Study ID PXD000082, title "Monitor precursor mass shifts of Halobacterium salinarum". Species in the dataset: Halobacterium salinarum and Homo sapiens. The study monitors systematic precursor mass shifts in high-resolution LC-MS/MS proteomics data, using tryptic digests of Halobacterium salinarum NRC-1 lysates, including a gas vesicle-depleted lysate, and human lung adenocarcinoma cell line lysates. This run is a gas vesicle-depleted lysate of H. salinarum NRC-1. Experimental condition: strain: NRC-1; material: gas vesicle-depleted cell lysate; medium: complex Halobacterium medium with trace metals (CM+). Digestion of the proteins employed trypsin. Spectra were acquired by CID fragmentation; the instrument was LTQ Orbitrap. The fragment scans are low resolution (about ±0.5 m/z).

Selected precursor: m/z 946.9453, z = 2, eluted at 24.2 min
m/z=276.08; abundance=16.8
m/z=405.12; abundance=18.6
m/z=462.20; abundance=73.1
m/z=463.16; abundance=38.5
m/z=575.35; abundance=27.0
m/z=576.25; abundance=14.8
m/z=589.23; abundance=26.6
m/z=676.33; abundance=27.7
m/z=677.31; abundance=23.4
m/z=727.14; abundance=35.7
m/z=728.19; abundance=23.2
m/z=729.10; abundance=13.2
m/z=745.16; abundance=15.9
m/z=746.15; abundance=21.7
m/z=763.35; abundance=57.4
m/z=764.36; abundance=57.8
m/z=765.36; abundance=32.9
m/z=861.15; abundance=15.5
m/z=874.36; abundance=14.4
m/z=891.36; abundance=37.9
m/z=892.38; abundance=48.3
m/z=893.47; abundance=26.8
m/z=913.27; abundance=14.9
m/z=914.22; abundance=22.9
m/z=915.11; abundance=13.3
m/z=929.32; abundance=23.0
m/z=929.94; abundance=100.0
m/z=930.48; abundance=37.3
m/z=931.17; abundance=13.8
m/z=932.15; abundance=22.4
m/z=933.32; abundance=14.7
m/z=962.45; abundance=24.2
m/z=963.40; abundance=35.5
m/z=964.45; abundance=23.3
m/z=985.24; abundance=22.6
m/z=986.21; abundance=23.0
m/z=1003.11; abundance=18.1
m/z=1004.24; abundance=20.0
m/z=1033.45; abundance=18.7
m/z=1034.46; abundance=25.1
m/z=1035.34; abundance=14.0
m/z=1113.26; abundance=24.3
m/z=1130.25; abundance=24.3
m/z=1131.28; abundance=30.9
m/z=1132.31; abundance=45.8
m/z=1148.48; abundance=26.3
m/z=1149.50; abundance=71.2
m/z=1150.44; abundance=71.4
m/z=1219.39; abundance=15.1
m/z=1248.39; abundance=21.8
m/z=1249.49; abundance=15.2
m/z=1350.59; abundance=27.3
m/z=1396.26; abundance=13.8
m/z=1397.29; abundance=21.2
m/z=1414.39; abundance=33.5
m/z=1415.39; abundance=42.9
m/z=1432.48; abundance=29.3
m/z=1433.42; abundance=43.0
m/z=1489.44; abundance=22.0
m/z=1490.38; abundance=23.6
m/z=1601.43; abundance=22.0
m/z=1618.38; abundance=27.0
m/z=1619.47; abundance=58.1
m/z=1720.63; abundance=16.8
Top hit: ASDAAETVDAAQSTIGETR, 99%
Formula: C75H125N23O34 | Theoretical neutral mass: 1891.8759 Da | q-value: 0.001 | Source protein: HEAT-PBS family protein (VNG_0782H, Q9HRA8) | Location: 102-120 | Neutral mass: 1891.876 Da | Cleavage: one end was not made by the enzyme
Fragment ions: 276.08 [y2] | 405.12 [y3] | 462.20 [y4] | 575.35 [y5] | 676.33 [y6] | 745.16 [b8] | 763.35 [y7] | 874.36 [y8-NH3] | 891.36 [y8] | 913.27 [b10-H2O] | 962.45 [y9] | 1033.45 [y10] | 1148.48 [y11]